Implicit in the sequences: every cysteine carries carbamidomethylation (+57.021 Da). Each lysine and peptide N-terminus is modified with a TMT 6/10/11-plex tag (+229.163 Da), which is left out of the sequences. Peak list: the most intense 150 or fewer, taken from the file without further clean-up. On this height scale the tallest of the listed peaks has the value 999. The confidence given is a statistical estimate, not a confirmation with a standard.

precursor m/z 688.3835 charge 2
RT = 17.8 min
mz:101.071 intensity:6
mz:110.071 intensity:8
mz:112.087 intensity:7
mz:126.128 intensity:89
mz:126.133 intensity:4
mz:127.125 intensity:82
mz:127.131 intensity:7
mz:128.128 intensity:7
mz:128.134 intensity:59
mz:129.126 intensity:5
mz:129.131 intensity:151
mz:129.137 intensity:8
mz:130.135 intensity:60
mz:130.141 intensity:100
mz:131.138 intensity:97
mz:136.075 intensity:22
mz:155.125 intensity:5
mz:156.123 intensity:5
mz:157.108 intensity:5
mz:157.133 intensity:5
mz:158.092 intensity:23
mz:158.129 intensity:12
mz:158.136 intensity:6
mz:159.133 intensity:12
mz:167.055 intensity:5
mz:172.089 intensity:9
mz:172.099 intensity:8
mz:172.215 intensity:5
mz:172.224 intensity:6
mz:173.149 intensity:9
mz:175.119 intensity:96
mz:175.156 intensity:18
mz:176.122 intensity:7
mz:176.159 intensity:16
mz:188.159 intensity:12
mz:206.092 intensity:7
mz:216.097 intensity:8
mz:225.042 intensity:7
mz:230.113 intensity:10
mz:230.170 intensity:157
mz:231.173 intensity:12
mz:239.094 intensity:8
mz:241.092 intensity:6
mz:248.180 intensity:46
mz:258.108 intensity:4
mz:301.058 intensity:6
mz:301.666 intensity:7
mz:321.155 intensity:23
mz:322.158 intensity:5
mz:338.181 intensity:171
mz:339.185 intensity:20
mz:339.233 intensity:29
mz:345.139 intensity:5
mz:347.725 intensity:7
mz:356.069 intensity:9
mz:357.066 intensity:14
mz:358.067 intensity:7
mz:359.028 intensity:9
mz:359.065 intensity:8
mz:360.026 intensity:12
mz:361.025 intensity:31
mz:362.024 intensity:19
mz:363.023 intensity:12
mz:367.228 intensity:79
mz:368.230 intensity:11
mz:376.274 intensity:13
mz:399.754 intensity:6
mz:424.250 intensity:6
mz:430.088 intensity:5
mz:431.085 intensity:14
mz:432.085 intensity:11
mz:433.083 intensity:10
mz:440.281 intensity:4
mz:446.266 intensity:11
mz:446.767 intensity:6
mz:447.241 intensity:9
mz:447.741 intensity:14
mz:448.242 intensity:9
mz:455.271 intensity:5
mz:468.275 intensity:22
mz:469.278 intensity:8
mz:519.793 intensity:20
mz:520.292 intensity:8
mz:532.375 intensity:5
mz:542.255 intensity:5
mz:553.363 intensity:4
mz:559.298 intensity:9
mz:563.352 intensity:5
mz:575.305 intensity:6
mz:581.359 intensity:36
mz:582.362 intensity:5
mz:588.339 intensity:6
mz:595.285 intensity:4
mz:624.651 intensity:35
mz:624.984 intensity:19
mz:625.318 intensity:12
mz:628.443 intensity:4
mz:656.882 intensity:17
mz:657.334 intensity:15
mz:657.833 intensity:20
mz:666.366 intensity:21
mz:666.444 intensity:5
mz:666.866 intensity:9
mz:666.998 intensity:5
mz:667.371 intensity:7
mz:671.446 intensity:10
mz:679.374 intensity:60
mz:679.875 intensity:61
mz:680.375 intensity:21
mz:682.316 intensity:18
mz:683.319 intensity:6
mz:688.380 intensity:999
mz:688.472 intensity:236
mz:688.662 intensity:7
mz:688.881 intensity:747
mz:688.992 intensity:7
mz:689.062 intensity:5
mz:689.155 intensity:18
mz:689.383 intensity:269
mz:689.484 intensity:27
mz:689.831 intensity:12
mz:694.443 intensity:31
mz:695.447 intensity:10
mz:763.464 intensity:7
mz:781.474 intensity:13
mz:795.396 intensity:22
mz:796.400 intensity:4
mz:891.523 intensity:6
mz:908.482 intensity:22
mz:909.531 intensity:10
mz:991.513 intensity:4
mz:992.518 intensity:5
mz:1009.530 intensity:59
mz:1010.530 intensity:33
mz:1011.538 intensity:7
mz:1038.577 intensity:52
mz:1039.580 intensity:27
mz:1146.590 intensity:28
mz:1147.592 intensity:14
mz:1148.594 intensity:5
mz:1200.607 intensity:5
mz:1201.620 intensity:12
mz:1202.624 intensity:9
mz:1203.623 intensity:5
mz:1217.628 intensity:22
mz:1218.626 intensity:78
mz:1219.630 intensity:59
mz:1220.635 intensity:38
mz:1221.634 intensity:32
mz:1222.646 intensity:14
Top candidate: HTLLSQEYR
Confidence: very strong
Mods: only the fixed ones
Chemical formula: C58[13C]4H99N16[15N]O18
Theoretical neutral mass: 1374.7459 Da
Matched intensity: 71%
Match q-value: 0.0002
Measured neutral mass: 1374.752 Da
Peak assignments: 175.119 [y1]; 338.181 [y2]; 595.285 [y4]; 682.316 [y5]; 795.396 [y6]; 908.482 [y7]; 1009.530 [y8]; 367.228 [b1]; 468.275 [b2]; 581.359 [b3]; 694.443 [b4]; 347.725 [b4^2]; 781.474 [b5]; 909.531 [b6]; 455.271 [b6^2]; 1038.577 [b7]; 519.793 [b7^2]; 157.108 [y1-H2O]; 158.092 [y1-NH3]; 321.155 [y2-NH3]; 991.513 [y8-H2O]; 563.352 [b3-H2O]; 763.464 [b5-H2O]; 891.523 [b6-H2O]; 446.266 [b6-H2O^2]; 339.233 [a1]; 440.281 [a2]; 553.363 [a3]; 666.444 [a4]; 679.374 [precursor-H2O^2]; 688.380 [precursor^2]; 216.097 [int. SQ]; 230.113 [int. QE-CO]; 258.108 [int. QE]; 345.139 [int. SQE]; 101.071 [imm. Q]; 110.071 [imm. H]; 112.087 [imm. R-NH3]; 136.075 [imm. Y]; 230.170 [cleaved tag]; 126.128 [tag reporter]; 126.133 [tag reporter]; 127.125 [tag reporter]; 127.131 [tag reporter]; 128.128 [tag reporter]; 128.134 [tag reporter]; 129.126 [tag reporter]; 129.131 [tag reporter]; 129.137 [tag reporter]; 130.135 [tag reporter]; 130.141 [tag reporter]; 131.138 [tag reporter]; 176.122 [y1 iso1]; 231.173 [cleaved tag iso1]; 322.158 [y2-NH3 iso1]; 339.185 [y2 iso1]; 368.230 [b1 iso1]; 446.767 [b6-H2O^2 iso1]; 469.278 [b2 iso1]; 520.292 [b7^2 iso1]; 582.362 [b3 iso1]; 679.875 [precursor-H2O^2 iso1]; 680.375 [precursor-H2O^2 iso2]; 683.319 [y5 iso1]; 688.881 [precursor^2 iso1]; 695.447 [b4 iso1]; 796.400 [y6 iso1]; 992.518 [y8-H2O iso1]; 1010.530 [y8 iso1]; 1011.538 [y8 iso2]; 1039.580 [b7 iso1]

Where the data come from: The sample analysed here came from Oceanidesulfovibrio marinus. Experimental condition: run type: fraction series; strain: CS1; material: cells. The sample was digested using trypsin. Note that the data were acquired on Q Exactive Plus with HCD fragmentation.